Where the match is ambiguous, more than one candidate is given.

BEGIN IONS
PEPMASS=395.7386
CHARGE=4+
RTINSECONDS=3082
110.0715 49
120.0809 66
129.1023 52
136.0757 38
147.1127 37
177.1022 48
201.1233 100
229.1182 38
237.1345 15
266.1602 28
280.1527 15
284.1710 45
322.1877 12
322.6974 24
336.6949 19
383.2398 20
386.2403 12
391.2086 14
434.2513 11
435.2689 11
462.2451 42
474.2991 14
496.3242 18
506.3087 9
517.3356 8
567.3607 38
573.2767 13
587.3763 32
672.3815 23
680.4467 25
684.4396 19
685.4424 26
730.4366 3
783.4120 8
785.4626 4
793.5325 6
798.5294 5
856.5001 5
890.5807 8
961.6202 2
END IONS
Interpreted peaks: 110.0715 -> imm(H) | 129.1023 -> y1-H2O | 147.1127 -> y1 | 201.1233 -> a2 | 229.1182 -> b2 | 237.1345 -> int VH | 266.1602 -> y2-H2O | 284.1710 -> y2 | 383.2398 -> y3 | 391.2086 -> int PVGH | 462.2451 -> int PVGHA | 496.3242 -> y4 | 567.3607 -> y5 | 680.4467 -> y6 | 793.5325 -> y7 | 890.5807 -> y8 | 961.6202 -> y9
Candidate sequences:
#1 VEPVGHAPLLALVHK | confident
Mods: none; Elemental formula: C74H122N20O18; Error: +0.4 ppm; Share of listed intensity explained: 56%; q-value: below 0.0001; From protein: E3 ubiquitin-protein ligase TRIP12 (Trip12, G5E870); Position in protein: 1240-1254; Taxon: Mus musculus; Precursor neutral mass: 1578.925 Da

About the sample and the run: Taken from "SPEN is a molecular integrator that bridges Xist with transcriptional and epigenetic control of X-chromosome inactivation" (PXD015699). Organism of origin: Mus musculus. Sample conditions: material: nuclear extract; extract: GFP-trap immunoprecipitate. The proteins were cleaved with trypsin. Which instrument and fragmentation? Q Exactive HF-X and HCD.